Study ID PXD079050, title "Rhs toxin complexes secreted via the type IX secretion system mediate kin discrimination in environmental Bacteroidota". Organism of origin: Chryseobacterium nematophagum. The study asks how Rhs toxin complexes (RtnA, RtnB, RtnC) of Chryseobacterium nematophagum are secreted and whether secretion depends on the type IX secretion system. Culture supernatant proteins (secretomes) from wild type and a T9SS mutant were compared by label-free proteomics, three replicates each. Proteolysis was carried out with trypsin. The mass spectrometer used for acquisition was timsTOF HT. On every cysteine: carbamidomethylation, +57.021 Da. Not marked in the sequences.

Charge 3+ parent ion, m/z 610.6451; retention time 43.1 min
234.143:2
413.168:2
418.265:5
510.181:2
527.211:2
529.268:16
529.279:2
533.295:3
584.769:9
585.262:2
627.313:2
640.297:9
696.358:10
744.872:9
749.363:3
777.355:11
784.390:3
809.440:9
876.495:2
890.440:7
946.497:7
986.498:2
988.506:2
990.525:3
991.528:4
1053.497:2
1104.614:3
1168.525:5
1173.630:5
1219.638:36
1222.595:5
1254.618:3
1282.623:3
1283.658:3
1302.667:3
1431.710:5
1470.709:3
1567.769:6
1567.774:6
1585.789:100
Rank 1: MLPGEQ[+0.9840]NLHIYDLASK, probability 0.95
Chemical formula: C81H128N20O26S
Error: +5.8 ppm
Intensity explained: 63%
Cleavages seen: 11 of 15
Measured neutral mass: 1828.913 Da
What each peak is: 234.143 is y2 +SK | 418.265 is y4 +LA | 533.295 is y5 +D | 696.358 is y6 +Y | 809.440 is y7 +I | 946.497 is y8 +H | 1173.630 is y10 +NL | 1302.667 is y11 +Q[+0.9840] | 1431.710 is y12 +E | 744.872 is y13^2 +G | 1585.789 is y14 +P | 529.268 is y14^3 | 1470.709 is y13-H2O | 1567.774 is y14-H2O | 784.390 is y14-H2O^2 | 413.168 is int. PGEQ[+0.9840] | 527.211 is int. PGEQ[+0.9840]N | 640.297 is int. PGEQ[+0.9840]NL